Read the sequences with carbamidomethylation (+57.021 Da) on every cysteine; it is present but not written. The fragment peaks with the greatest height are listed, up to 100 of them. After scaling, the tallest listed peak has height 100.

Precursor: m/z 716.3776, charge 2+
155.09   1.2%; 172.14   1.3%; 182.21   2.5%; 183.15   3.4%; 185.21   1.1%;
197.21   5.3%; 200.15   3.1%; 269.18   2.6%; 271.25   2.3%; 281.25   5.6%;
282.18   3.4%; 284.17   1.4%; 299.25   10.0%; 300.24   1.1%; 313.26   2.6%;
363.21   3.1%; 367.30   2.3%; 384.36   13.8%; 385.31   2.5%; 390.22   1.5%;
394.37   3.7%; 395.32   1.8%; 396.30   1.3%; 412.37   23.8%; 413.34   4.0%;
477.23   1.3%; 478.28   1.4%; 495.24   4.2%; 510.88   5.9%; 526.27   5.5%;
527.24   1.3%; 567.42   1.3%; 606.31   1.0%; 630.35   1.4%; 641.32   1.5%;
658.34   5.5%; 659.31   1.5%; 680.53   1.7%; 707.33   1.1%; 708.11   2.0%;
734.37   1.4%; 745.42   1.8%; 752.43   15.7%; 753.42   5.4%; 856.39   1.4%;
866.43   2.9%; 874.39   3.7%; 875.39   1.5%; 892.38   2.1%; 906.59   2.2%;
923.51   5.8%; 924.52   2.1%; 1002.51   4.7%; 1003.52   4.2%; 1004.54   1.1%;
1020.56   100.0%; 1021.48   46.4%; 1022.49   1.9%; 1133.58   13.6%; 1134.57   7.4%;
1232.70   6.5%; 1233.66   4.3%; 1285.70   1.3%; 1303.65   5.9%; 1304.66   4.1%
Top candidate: KAVIPGNPEYSEK (99%)
Chemical formula: C64H102N16O21
Share of listed intensity explained: 81%
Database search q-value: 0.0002
Precursor neutral mass: 1430.741 Da
Residues whose order the peaks leave open: P8-E9, S11-K13
Annotated peaks: [(182.21, "b2-H2O+"), (183.15, "b2-NH3+"), (200.15, "b2+"), (271.25, "a3+"), (281.25, "b3-H2O+"), (299.25, "b3+"), (363.21, "y3+"), (384.36, "a4+"), (394.37, "b4-H2O+"), (412.37, "b4+"), (413.34, "b4+ isotope"), (510.88, "y9++"), (526.27, "y4+"), (527.24, "y4+ isotope"), (680.53, "b7+"), (752.43, "y6+"), (753.42, "y6+ isotope"), (866.43, "y7+"), (906.59, "b9+"), (923.51, "y8+"), (924.52, "y8+ isotope"), (1002.51, "y9-H2O+"), (1020.56, "y9+"), (1021.48, "y9+ isotope"), (1133.58, "y10+"), (1134.57, "y10+ isotope"), (1232.70, "y11+"), (1233.66, "y11+ isotope"), (1303.65, "y12+"), (1304.66, "y12+ isotope")]

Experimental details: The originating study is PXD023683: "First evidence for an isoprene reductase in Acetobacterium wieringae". Protease: trypsin. Acquired on Orbitrap Fusion Lumos with HCD. Fragment masses are of low resolution, good to about 0.5 m/z.